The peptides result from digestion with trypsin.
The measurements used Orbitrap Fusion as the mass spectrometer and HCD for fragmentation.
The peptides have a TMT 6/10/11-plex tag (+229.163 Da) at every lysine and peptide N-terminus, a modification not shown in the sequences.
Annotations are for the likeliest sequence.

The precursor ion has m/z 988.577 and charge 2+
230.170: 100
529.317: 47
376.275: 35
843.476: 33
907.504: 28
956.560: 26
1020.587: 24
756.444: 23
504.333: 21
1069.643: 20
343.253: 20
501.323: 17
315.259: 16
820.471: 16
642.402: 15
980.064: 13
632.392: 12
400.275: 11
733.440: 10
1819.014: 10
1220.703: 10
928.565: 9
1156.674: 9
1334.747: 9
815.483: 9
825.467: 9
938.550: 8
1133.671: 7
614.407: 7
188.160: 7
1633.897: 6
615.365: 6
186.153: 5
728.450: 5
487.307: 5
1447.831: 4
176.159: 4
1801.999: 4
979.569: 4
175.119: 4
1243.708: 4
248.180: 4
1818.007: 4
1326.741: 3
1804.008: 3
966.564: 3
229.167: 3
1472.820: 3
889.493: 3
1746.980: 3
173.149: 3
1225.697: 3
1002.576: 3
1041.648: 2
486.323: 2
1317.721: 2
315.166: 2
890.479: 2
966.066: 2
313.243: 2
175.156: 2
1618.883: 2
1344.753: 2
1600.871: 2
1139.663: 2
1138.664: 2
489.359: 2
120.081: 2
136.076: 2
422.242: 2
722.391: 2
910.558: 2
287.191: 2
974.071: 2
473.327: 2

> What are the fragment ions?
376.275 → y1 +K
504.333 → y2 +Q
632.392 → y3 +Q
733.440 → y4 +T
820.471 → y5 +S
907.504 → y6 +S
1020.587 → y7 +L
1133.671 → y8 +I
1220.703 → y9 +S
1334.747 → y10 +N
1447.831 → y11 +L
1633.897 → y13 +GE
343.253 → b1 +L
400.275 → b2 +G
529.317 → b3 +E
642.402 → b4 +L
756.444 → b5 +N
843.476 → b6 +S
956.560 → b7 +I
1069.643 → b8 +L
1156.674 → b9 +S
1243.708 → b10 +S
1344.753 → b11 +T
1472.820 → b12 +Q
1600.871 → b13 +Q
486.323 → y2-H2O
487.307 → y2-NH3
615.365 → y3-NH3
889.493 → y6-H2O
890.479 → y6-NH3
1002.576 → y7-H2O
1317.721 → y10-NH3
825.467 → b6-H2O
938.550 → b7-H2O
1138.664 → b9-H2O
1225.697 → b10-H2O
1326.741 → b11-H2O
315.259 → a1
501.323 → a3
614.407 → a4
728.450 → a5
815.483 → a6
928.565 → a7
1041.648 → a8
979.569 → p-H2O++
980.064 → p-NH3++
315.166 → int. LNS
230.170 → cleaved tag
1139.663 → b9-H2O isotope

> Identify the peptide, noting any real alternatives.
LGELNSILSSTQQK - 0.99

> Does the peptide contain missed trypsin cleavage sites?
No missed cleavages.

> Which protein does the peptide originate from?
RH43586p (CG32544, Q4V5C5), residues 78 to 91; the same sequence is also encoded elsewhere (other genes: 2).

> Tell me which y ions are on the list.
y1, y2, y3, y4, y5, y6, y7, y8, y9, y10, y11 and y13.

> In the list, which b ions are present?
b1, b2, b3, b4, b5, b6, b7, b8, b9, b10, b11, b12 and b13.